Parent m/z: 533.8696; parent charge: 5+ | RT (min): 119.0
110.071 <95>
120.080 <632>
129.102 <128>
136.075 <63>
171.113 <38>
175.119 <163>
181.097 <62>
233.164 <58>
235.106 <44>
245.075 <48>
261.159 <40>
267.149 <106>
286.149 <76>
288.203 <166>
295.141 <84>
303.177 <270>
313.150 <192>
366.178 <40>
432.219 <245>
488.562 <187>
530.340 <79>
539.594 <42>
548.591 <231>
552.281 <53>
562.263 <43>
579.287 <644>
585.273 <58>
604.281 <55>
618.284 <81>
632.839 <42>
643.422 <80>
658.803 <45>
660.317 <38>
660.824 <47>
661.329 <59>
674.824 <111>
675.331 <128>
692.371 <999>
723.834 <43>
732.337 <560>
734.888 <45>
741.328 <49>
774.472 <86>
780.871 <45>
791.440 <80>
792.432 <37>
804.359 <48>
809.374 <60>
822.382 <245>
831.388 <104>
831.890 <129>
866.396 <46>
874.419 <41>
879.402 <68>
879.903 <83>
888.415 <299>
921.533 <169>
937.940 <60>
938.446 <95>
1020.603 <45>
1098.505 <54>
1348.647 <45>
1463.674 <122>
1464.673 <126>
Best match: FFKEHDFFHLDPTNVVLFEQR
P(correct): 0.99
Runners-up: n/a
Elemental formula: C127H177N31O33 | Calculated monoisotopic mass: 2664.3125 Da | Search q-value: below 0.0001 | Species: Mus musculus | Measured neutral mass: 2664.312 Da | Residues whose order the peaks leave open: K3-E4, H5-D6
Peaks accounted for:
y1	175.119
y2	303.177
y3	432.219
y4	579.287
y5	692.371
y6	791.440
b2	295.141
b4	552.281
b6	804.359
b8	1098.505
b9^2	618.284
b10	1348.647
b10^2	674.824
b11	1463.674
b11^2	732.337
b11^3	488.562
b12^2	780.871
b13^2	831.388
b14^2	888.415
b15^2	937.940
y2-NH3	286.149
y4-NH3	562.263
b13-H2O^2	822.382
b14-H2O^2	879.402
b14-NH3^2	879.903
a2	267.149
internal LF-CO	233.164
internal LF	261.159
internal PTN	313.150
internal HLD	366.178
imm H	110.071
imm F	120.080
b10^2 M+1	675.331
b13^2 M+1	831.890
b15^2 M+1	938.446
b11 M+1	1464.673
Likely co-fragmented peptide: MGFDEVFMINLKR, 3+, precursor 533.94. Ions: y4 530.340, y5 643.422, y7 921.533, y8 1020.603

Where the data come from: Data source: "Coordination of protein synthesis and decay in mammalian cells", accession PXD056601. The biological material was derived from Mus musculus. Digest: trypsin. Fragmentation by HCD; spectra measured on Orbitrap Exploris 480.